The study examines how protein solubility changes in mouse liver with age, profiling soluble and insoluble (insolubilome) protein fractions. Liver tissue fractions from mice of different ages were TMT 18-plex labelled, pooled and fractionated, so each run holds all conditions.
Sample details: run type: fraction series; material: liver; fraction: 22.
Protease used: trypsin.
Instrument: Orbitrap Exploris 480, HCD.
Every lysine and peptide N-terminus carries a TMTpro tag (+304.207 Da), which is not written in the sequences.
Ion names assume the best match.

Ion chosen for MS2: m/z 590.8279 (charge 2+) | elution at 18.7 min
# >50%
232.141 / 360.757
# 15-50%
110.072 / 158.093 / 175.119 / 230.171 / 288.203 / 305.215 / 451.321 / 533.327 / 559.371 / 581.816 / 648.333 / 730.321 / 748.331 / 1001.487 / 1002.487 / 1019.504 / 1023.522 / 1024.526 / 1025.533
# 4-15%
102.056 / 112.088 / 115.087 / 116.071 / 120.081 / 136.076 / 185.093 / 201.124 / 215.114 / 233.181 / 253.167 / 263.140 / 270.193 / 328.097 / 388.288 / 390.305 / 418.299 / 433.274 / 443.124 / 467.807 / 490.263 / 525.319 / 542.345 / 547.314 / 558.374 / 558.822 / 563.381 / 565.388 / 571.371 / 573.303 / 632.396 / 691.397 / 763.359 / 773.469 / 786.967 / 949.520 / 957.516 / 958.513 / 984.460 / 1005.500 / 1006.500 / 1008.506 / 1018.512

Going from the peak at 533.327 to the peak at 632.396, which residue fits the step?
For a gap of 99.069, the match is valine (V), with residue mass 99.068.

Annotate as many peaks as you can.
y1 175.119; y2 232.141; y6 648.333; y7 763.359; b1 418.299; b2 533.327; b3 632.396; b6 949.520; y1-NH3 158.093; y2-NH3 215.114; a1 390.305; imm. R-NH3 112.088; intact tag 305.215

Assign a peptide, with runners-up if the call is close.
IDVTTDGR
Chance of being right: 0.90
Also possible: nothing close

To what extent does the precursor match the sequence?
Compared with the calculated m/z (590.8283), the error amounts to -0.6 ppm.